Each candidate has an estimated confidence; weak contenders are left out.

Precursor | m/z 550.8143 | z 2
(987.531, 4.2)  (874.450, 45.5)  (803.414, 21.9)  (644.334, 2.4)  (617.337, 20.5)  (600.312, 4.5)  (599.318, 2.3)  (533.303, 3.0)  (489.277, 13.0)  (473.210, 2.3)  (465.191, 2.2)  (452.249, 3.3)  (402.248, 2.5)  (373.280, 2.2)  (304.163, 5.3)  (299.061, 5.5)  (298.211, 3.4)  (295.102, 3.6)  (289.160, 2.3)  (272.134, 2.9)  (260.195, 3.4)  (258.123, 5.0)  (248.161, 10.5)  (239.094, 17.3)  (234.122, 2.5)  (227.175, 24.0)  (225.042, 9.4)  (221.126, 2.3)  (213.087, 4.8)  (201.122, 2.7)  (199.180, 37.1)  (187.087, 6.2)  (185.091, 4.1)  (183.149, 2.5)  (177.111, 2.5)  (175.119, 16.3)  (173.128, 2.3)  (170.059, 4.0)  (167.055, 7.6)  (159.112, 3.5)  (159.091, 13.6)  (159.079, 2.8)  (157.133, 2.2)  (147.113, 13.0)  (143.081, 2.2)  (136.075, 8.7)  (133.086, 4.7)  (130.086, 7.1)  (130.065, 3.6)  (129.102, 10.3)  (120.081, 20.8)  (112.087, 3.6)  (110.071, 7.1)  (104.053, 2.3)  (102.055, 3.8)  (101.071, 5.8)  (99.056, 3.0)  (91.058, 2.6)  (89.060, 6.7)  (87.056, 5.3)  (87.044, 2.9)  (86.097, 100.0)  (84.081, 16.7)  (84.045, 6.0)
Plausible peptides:
1) LLAWQSLNR - 0.99
Molecular formula: C50H81N15O13; Theoretical neutral mass: 1099.6138 Da; Share of listed intensity explained: 60%; Precursor neutral mass: 1099.614 Da; Order taken from the database: none
What each peak is: 86.097 Imm-L/I; 874.450 y7; 199.180 a2; 227.175 b2; 803.414 y6; 617.337 y5; 175.119 y1; 159.091 Imm-W; 489.277 y4; 84.045 Imm-Q-17; 101.071 Imm-Q; 87.056 Imm-N; 258.123 AW internal; 600.312 y5-17; 987.531 y8; 112.087 Imm-R-17; 298.211 b3; 272.134 y2-17; 201.122 SL internal; 402.248 y3; 473.210 AWQS internal; 599.318 y5-18; 289.160 y2; 173.128 SL-28 internal

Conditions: The sample derives from Rattus norvegicus. Sample conditions: material: bone marrow mesenchymal stem cells (lysate); pull-down: anti-IPO7 antibody; extract: immunoprecipitate. Protein cleavage by trypsin. Measured on Q Exactive. The peak lists were processed by MaxQuant, which moves fragments of known charge to their 1+ m/z.